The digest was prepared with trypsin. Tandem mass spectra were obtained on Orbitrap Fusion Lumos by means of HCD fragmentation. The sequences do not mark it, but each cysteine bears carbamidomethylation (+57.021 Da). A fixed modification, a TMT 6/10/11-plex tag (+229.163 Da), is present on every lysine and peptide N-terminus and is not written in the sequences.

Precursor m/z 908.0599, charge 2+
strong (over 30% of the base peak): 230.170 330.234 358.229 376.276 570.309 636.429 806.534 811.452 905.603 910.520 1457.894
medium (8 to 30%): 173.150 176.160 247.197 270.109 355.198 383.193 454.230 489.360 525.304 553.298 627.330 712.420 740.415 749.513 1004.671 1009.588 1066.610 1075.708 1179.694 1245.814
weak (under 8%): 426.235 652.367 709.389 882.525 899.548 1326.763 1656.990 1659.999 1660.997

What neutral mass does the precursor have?
The value is 1814.105 Da, the product of (m/z − 1.00728) and 2.

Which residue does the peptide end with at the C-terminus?
K, that is, lysine.

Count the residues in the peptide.
Residue count: 13.

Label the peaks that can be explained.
{"376.28": "y(1) +K", "489.36": "y(2) +L", "636.43": "y(3) +F", "749.51": "y(4) +I", "806.53": "y(5) +G", "905.60": "y(6) +V", "1004.67": "y(7) +V", "1075.71": "y(8) +A", "1245.81": "y(10) +GI", "1457.89": "y(12) +PD", "358.23": "b(1) +Q", "570.31": "b(3) +PD", "627.33": "b(4) +G", "740.42": "b(5) +I", "811.45": "b(6) +A", "910.52": "b(7) +V", "1009.59": "b(8) +V", "1066.61": "b(9) +G", "1179.69": "b(10) +I", "1326.76": "b(11) +F", "330.23": "a(1)", "712.42": "a(5)", "882.53": "a(7)", "899.55": "precursor-NH3++", "270.11": "internal-PDG", "383.19": "internal-PDGI", "454.23": "internal-PDGIA", "553.30": "internal-PDGIAV", "230.17": "whole tag"}

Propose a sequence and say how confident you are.
QPDGIAVVGIFLK
ID confidence: 0.99
Other candidates: none close

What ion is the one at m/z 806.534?
The signal at m/z 806.534 is annotated y(5): the last 5 residues (GIFLK), charge 1+.

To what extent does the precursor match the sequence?
m/z (calc) = 908.0609; error = -1.0 ppm.

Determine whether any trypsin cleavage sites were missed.
There are none.